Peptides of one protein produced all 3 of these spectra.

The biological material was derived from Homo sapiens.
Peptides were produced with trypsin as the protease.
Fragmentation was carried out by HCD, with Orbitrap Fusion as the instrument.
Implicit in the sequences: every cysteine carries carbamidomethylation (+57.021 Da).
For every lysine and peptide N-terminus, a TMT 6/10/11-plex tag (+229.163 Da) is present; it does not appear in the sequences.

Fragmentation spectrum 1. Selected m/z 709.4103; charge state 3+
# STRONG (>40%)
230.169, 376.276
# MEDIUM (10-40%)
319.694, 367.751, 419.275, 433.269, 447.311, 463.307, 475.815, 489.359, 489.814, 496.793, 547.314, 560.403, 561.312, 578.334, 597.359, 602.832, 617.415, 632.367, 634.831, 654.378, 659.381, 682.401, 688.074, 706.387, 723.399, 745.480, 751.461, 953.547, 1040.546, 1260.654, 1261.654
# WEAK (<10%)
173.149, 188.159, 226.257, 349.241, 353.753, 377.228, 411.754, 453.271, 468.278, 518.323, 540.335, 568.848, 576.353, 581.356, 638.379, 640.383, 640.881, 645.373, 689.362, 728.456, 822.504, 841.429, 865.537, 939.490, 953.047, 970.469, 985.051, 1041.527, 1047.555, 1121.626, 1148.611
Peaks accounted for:
376.276	y1 +K
463.307	y2 +S
578.334	y3 +D
706.387	y4 +Q
1047.555	y8
1148.611	y9 +T
367.751	b2++ +KF
865.537	b3 +M
433.269	b3++
489.814	b4++ +I
540.335	b5++ +T
568.848	b6++ +G
597.359	b7++ +G
654.378	b8++ +N
561.312	y3-NH3
689.362	y4-NH3
645.373	b8-H2O++
230.169	tag ion
Sequence: KFMITGGNLQDSK
Estimated probability: 0.99
Lower-ranked matches: none found

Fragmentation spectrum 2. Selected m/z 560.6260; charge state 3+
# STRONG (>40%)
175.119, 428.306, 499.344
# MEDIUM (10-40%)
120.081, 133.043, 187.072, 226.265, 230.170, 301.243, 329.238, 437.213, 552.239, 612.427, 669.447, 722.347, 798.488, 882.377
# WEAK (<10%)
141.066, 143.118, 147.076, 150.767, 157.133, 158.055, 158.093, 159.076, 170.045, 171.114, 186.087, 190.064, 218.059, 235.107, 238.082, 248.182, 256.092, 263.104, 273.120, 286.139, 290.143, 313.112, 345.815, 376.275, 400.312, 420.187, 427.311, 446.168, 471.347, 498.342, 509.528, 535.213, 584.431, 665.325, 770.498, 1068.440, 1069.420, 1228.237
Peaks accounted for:
175.119	y1 +R
290.143	y2 +D
437.213	y3 +F
552.239	y4 +D
665.325	y5 +L
722.347	y6 +G
882.377	y7 +C
1068.440	y9 +GE
329.238	b1 +V
428.306	b2 +V
499.344	b3 +A
612.427	b4 +I
669.447	b5 +G
798.488	b6 +E
158.093	y1-NH3
273.120	y2-NH3
420.187	y3-NH3
535.213	y4-NH3
301.243	a1
400.312	a2
471.347	a3
584.431	a4
770.498	a6
143.118	int VA-CO
159.076	int GE-CO
171.114	int VA
187.072	int GE
190.064	int CG-CO
218.059	int CG
235.107	int DF-CO
263.104	int DF
286.139	int GLD
446.168	int CGLD
120.081	imm. F
133.043	imm. C(cam)
230.170	tag ion
Sequence: VVAIGECGLDFDR
Estimated probability: 0.99
Lower-ranked matches: none found

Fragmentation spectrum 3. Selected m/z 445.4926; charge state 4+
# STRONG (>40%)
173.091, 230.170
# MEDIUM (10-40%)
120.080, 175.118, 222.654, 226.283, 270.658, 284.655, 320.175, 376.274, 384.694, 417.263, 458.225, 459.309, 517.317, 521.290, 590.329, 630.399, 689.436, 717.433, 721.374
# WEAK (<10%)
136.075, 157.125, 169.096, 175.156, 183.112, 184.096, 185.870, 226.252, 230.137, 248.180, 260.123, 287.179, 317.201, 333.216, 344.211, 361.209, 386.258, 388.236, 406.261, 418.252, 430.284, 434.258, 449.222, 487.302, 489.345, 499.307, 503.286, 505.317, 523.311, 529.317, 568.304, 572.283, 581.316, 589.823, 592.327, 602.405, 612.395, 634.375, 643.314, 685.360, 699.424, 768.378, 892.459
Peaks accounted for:
376.274	y1 +K
523.311	y2 +M(ox)
344.211	b1 +N
568.304	b3 +SH
284.655	b3++
320.175	b4++ +A
768.378	b5 +E
384.694	b5++
458.225	b6++ +F
572.283	b8++ +LD
459.309	y2-CH4SO
449.222	b6-H2O++
120.080	imm. F
230.170	tag ion
Sequence: NSHAEFLDIM(ox)K
Estimated probability: 0.99
Lower-ranked matches: none found

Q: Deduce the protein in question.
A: Deoxyribonuclease TATDN1 (TATDN1, Q6P1N9).

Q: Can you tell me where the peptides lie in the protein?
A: KFMITGGNLQDSK (46-58), VVAIGECGLDFDR (107-119), NSHAEFLDIMK (152-162).

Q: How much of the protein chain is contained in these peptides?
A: 37 of 297 amino acid residues (12%).